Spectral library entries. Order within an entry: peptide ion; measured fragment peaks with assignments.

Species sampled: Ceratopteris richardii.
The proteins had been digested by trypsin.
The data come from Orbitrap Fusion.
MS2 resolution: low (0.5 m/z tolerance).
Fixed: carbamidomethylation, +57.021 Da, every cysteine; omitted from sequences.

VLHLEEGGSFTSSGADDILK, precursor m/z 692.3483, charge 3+
503.7 = 71 "y10++"
526.5 = 59
568.5 = 96
577.1 = 164 "b11-H2O++ or y11++"
585.9 = 289 "b11++"
586.8 = 51
603.4 = 88 "y5+"
611.5 = 122
615.8 = 89
620.5 = 235 "b12-H2O++"
621.3 = 73
629.4 = 133 "b12++"
655.1 = 140
664.0 = 342 "b13-H2O++"
664.9 = 74
671.8 = 93
673.0 = 300 "b13++"
674.3 = 340 "y6+"
675.2 = 254
680.2 = 385
680.8 = 999
683.0 = 123
683.9 = 102
731.4 = 457 "y7+"
732.3 = 155 "y7+ isotope"
794.5 = 55 "b16++"
818.4 = 289 "y8+"
819.4 = 131 "y8+ isotope"
905.4 = 314 "y9+"
906.5 = 126 "y9+ isotope"
908.7 = 86 "b18++"
922.5 = 65 "b9+"
923.5 = 57
956.2 = 106
957.3 = 72
965.2 = 212 "b19++"
966.0 = 74
1006.5 = 90 "y10+"
1007.5 = 70 "y10+ isotope"
1069.6 = 66 "b10+"
ID confidence: very high, 99%

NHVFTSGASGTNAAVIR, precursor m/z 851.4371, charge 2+
333.9 = 100
351.1 = 186 "b3+"
581.4 = 142 "b5-H2O+"
629.7 = 168
630.8 = 101
686.7 = 97
695.2 = 94
698.2 = 88
700.6 = 109
747.8 = 92
754.9 = 94
790.2 = 110
801.4 = 145 "y8+"
814.1 = 112
815.1 = 229
825.1 = 168
825.9 = 135
832.5 = 223
833.6 = 679
834.5 = 175
835.7 = 105
842.3 = 466 "precursor-H2O++"
843.0 = 316
888.5 = 393 "y9+"
889.5 = 102 "y9+ isotope"
959.6 = 124 "y10+"
960.7 = 125
985.5 = 96
1016.7 = 358 "y11+"
1023.3 = 92
1103.6 = 340 "y12+"
1170.2 = 101
1204.6 = 293 "y13+"
1205.8 = 198 "y13+ isotope"
1351.7 = 999 "y14+"
1352.7 = 352 "y14+ isotope"
1361.9 = 149
1450.7 = 337 "y15+"
1451.7 = 164 "y15+ isotope"
1527.8 = 101 "b16+"
ID confidence: very high, 99%

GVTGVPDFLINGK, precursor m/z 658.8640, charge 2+
258.1 = 29 "b3+"
297.2 = 30 "b4-H2O+"
312.1 = 24
315.2 = 31 "b4+"
368.3 = 21
369.3 = 28
386.2 = 148 "a5+"
396.2 = 52 "b5-H2O+"
414.2 = 300 "b5+"
415.2 = 25 "b5+ isotope"
431.3 = 18 "y4+"
490.3 = 36
492.3 = 22
505.5 = 18
556.9 = 19
558.8 = 19
563.7 = 32
581.0 = 124 "y11++"
597.1 = 18
627.5 = 18
635.4 = 21
636.4 = 23
640.4 = 42
641.4 = 42
643.8 = 28
646.6 = 35
647.3 = 33
649.6 = 171 "precursor-H2O++"
650.4 = 74
691.3 = 20 "y6+"
692.5 = 22
717.1 = 21
806.4 = 26 "y7+"
843.5 = 21
886.5 = 24
902.4 = 23
903.5 = 999 "y8+"
904.5 = 341 "y8+ isotope"
999.6 = 27 "b10+"
1059.6 = 44 "y10+"
ID confidence: very high, 99%

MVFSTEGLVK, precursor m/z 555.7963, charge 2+
203.0 = 135 "a2+"
231.1 = 165 "b2+"
232.1 = 26
378.1 = 61 "b3+"
416.4 = 31 "y4+"
440.8 = 90 "y8++"
491.7 = 38
493.6 = 39
499.4 = 82
511.3 = 37
512.8 = 38
520.2 = 31
521.1 = 37
525.8 = 35
534.6 = 184
537.4 = 117
538.1 = 126
539.2 = 33
543.5 = 125
545.4 = 94 "y5+"
546.5 = 161
547.3 = 178
548.1 = 32
639.9 = 34
646.4 = 49 "y6+"
647.5 = 25 "y6+ isotope"
695.3 = 27 "b6+"
724.4 = 28 "a7+"
733.4 = 189 "y7+"
734.4 = 53
748.8 = 55
865.4 = 27 "b8+"
880.4 = 999 "y8+"
881.4 = 364 "y8+ isotope"
882.3 = 25
897.7 = 26
910.4 = 60
964.5 = 60 "b9+"
979.6 = 43 "y9+"
981.5 = 29
ID confidence: very high, 99%